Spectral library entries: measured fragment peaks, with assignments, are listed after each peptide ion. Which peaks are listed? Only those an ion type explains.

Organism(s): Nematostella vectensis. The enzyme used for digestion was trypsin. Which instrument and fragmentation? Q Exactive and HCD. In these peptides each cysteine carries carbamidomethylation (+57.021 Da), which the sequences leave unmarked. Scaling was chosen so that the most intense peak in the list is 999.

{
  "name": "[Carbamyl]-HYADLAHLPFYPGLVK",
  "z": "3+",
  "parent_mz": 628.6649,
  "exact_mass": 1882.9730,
  "mz_values": [130.0863, 136.0757, 147.1126, 153.0771, 181.0721, 322.1858, 408.1892, 426.1932, 460.7667, 513.3393, 530.1969, 643.2864, 675.3463, 676.4003, 714.3222, 920.5248],
  "intensity_values": [298, 611, 452, 239, 225, 194, 89, 303, 110, 838, 92, 213, 199, 226, 315, 999],
  "annotation": ["y1-NH3", "immonium Y", "y1", "a1", "b1", "LAH internal", "PFY internal", "b7++", "y8++", "y5", "b4", "b5", "PFYPGL internal", "y6", "b6", "y8"]
}
Confidence in the match: 90%

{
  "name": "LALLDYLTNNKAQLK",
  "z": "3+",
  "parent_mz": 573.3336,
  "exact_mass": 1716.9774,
  "mz_values": [129.1023, 130.0861, 136.0757, 147.1127, 157.1337, 185.1286, 197.1290, 199.1805, 201.1230, 215.1392, 227.1751, 229.1178, 249.1587, 251.1024, 260.1969, 277.1551, 279.0977, 298.2125, 342.2021, 371.2297, 388.2559, 392.1819, 413.2422, 458.7635, 459.2959, 505.2661, 515.3066, 587.3882, 596.8384, 645.3440, 645.8437, 654.3508, 701.4316, 701.8884, 702.3917, 710.8924, 767.4350, 798.4413, 802.9545, 803.4572, 815.4758, 899.4930, 916.5212, 1029.6007, 1192.6666, 1307.6897],
  "intensity_values": [344, 176, 455, 316, 946, 999, 58, 475, 67, 78, 185, 141, 112, 258, 231, 59, 225, 264, 295, 76, 72, 248, 111, 130, 197, 114, 190, 68, 324, 58, 81, 593, 122, 59, 67, 535, 336, 58, 145, 168, 189, 92, 591, 215, 76, 137],
  "annotation": ["y1-H2O", "y1-NH3", "immonium Y", "y1", "a2", "b2", "LT-H2O internal", "LL-CO internal", "LD-CO internal", "LT internal", "LL internal", "LD internal", "YL-CO internal", "DY-CO internal", "y2", "YL internal", "DY internal", "b3", "LLD internal", "y3-NH3", "y3", "LDY internal", "ALLD internal", "y8++", "y4", "LLDY internal", "y9++", "y5", "y10++", "y11-H2O++", "y11-NH3++", "y11++", "y6", "y12-H2O++", "y12-H2O++ M+1", "y12++", "y13++", "y7-NH3", "y14++", "y14++ M+1", "y7", "y8-NH3", "y8", "y9", "y10", "y11"]
}
Confidence in the match: 99%

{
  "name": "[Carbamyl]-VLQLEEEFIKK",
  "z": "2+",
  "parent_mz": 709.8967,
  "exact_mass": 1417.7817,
  "mz_values": [101.0712, 115.0868, 120.0808, 129.1022, 143.0816, 147.1125, 242.1505, 256.1654, 275.2068, 384.2229, 388.2918, 453.2392, 497.3049, 535.3609, 573.3129, 573.8079, 638.8622, 701.3939, 793.4376, 922.4899, 1035.5707, 1146.5963, 1163.6221],
  "intensity_values": [433, 904, 95, 559, 999, 337, 717, 644, 289, 367, 118, 87, 95, 95, 424, 607, 520, 90, 150, 619, 901, 280, 385],
  "annotation": ["immonium Q", "a1", "immonium F", "y1-H2O", "b1", "y1", "LQ internal", "b2", "y2", "b3", "y3", "y7-NH3++", "b4", "y4", "y9-H2O++", "y9-NH3++", "y10++", "prec-NH3++", "y6", "y7", "y8", "y9-NH3", "y9"]
}
Confidence in the match: 85%

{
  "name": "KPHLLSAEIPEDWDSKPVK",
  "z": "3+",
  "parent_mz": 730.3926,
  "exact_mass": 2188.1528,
  "mz_values": [159.0922, 199.1077, 201.1235, 226.1544, 227.1024, 251.1493, 342.1287, 343.2330, 438.7519, 495.2936, 558.3575, 591.7902, 600.7963, 643.2352, 673.3896, 721.8751, 724.7145, 859.4627, 876.4939, 974.4933, 982.5042, 989.5811, 1103.5389, 1198.6403, 1200.5876],
  "intensity_values": [55, 155, 77, 164, 152, 69, 202, 188, 345, 73, 167, 135, 999, 61, 81, 783, 82, 187, 854, 243, 57, 477, 87, 173, 673],
  "annotation": ["immonium W", "PE-CO internal", "LS internal", "b2", "PE internal", "HL internal", "PED internal", "y3", "b8++", "b9++", "y5", "y10-H2O++", "y10++", "PEDWD internal", "y6", "y12++", "prec-NH3+++", "y7", "b8", "y8", "y17++", "b9", "y9", "b11-NH3", "y10"]
}
Confidence in the match: 99%